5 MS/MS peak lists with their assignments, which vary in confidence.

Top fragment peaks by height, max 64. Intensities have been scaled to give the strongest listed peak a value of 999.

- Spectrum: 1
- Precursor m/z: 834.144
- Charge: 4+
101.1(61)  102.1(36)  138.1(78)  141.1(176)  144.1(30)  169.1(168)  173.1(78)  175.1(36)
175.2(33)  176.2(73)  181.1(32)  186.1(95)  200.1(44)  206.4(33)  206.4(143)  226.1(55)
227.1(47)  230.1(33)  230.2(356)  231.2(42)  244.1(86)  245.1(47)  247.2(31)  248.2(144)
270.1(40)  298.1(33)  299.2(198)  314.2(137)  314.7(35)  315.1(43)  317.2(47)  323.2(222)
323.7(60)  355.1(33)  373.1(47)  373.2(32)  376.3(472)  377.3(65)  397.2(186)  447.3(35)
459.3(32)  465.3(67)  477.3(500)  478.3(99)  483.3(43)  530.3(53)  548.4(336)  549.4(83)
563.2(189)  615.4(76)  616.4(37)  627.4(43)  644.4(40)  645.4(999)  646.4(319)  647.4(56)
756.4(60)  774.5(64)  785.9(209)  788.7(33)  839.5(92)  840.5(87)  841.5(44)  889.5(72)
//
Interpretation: no reliable match

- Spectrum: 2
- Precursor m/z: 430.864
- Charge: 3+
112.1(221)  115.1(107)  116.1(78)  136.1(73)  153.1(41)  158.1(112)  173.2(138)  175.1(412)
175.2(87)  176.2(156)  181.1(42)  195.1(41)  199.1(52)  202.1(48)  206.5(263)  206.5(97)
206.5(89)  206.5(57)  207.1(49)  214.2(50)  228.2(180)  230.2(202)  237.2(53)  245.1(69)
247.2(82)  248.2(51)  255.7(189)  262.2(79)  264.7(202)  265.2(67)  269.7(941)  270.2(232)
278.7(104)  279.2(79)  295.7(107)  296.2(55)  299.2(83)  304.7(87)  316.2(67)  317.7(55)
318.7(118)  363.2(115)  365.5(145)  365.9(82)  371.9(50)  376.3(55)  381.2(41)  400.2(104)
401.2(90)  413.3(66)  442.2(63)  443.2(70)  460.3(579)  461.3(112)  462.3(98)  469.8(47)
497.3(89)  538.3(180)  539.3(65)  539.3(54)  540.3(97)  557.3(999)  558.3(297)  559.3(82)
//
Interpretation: (tmt)-S(ph)RT(ph)PPTSR
ID confidence: 99%
Not ruled out: none in contention
Monoisotopic mass: 1289.5733 Da | Share of listed intensity explained: 35% | Bonds covered: 5 of 7
Peak assignments: 158.1 -> y1-NH3+ | 175.1 -> y1+ | 228.2 -> b2-H3PO4++ | 262.2 -> y2+ | 279.2 -> y5++ | 318.7 -> b3-H3PO4++ | 363.2 -> y3+ | 460.3 -> y4+ | 461.3 -> y4+ iso1 | 557.3 -> y5+ | 558.3 -> y5+ iso1

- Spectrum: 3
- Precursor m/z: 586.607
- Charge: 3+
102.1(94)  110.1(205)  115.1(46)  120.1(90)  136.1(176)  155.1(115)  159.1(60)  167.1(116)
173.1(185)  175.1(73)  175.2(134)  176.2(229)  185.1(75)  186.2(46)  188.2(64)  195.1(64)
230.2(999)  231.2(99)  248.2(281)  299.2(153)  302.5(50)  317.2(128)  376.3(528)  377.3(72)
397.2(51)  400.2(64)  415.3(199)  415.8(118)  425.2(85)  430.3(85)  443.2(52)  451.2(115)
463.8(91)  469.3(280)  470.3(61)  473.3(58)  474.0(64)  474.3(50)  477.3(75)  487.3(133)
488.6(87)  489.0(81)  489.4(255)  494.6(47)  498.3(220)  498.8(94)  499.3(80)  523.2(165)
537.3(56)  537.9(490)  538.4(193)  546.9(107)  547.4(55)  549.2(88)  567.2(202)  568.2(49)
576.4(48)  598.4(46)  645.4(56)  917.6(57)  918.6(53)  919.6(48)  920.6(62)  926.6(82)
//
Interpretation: (tmt)-ST(ph)S(ph)PS(ph)PSRLK(tmt)
ID confidence: 65%
Not ruled out: (tmt)-S(ph)TS(ph)PS(ph)PSRLK(tmt) 25%
Peak assignments for the first candidate: 317.2 -> b1+ | 376.3 -> y1+ | 377.3 -> y1+ iso1 | 400.2 -> b2-H3PO4+ | 415.3 -> y5++ | 489.4 -> y2+ | 498.3 -> b2+ | 498.8 -> y6++ | 538.4 -> y7-H2O++ | 547.4 -> y7++ | 567.2 -> b3-H3PO4+ | 568.2 -> b3-H3PO4+ iso1 | 645.4 -> y3+

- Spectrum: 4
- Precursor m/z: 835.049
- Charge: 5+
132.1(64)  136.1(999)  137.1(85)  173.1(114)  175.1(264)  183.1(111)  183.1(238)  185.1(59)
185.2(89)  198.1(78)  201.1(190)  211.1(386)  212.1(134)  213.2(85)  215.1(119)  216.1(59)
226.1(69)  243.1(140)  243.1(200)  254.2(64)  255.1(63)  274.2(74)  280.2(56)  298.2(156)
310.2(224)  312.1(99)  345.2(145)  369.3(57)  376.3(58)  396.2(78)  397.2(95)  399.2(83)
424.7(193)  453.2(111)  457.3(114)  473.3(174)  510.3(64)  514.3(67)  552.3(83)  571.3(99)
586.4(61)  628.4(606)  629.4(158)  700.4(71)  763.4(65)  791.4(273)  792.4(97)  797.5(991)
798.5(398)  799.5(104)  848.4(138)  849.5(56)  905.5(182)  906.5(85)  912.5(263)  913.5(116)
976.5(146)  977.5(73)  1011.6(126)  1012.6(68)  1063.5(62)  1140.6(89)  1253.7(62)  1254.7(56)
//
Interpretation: no peptide assigned

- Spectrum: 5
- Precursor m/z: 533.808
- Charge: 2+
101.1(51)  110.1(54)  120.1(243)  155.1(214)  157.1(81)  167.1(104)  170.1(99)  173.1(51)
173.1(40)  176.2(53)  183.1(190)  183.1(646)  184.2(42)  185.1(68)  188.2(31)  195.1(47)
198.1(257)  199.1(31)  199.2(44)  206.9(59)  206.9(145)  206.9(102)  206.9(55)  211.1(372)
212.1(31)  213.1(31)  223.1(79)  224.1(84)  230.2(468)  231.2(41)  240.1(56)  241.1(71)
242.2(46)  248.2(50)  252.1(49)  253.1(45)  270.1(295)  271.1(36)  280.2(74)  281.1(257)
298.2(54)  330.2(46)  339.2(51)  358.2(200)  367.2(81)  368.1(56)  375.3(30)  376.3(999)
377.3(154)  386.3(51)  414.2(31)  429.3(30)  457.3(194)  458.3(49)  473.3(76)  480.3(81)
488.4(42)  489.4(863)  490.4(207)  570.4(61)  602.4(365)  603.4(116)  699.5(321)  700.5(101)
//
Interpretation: unknown

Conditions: Source organism: Homo sapiens. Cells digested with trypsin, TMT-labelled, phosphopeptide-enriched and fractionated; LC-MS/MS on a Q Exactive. The experiment used Q Exactive as its mass spectrometer. The fragment scans are low resolution (about ±0.5 m/z).